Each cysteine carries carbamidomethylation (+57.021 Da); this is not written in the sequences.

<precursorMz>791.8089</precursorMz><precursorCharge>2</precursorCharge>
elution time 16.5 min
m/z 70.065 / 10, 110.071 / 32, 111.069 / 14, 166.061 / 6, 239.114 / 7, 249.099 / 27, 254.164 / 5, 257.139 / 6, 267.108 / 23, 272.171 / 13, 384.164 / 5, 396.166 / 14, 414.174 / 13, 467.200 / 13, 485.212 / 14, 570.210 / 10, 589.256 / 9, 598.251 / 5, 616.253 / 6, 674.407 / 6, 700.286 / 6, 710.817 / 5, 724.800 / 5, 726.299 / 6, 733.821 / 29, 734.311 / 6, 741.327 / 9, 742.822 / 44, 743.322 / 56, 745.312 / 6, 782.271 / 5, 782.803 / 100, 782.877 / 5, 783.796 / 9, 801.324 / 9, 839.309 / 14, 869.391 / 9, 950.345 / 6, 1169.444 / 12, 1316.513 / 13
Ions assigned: {"782.803": "precursor-H2O^2", "743.322": "precursor-H3PO4^2 M+1", "742.822": "precursor-H3PO4^2", "110.071": "imm(H)", "249.099": "b2-H2O", "267.108": "b2", "396.166": "b3-H2O", "485.212": "b4", "839.309": "y7", "414.174": "b3", "467.200": "b4-H2O", "272.171": "y2", "1316.513": "y11", "1169.444": "y10", "570.210": "y4", "70.065": "imm(P)", "869.391": "y8-H3PO4", "741.327": "y7-H3PO4", "239.114": "a2", "616.253": "b5", "726.299": "b6-H2O", "950.345": "y8-NH3"}
Leading candidate: EHFAMQGPDS(ph)MPR [strong, 95%]
Modified residues: phosphorylation on S10
Formula: C63H96N19O23PS2
Calculated monoisotopic mass: 1581.6105 Da
Error: -4.6 ppm
Cleavages seen: 7 of 12
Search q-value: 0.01

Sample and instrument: The protein sample was treated with trypsin for digestion. Fragmentation was done with CID.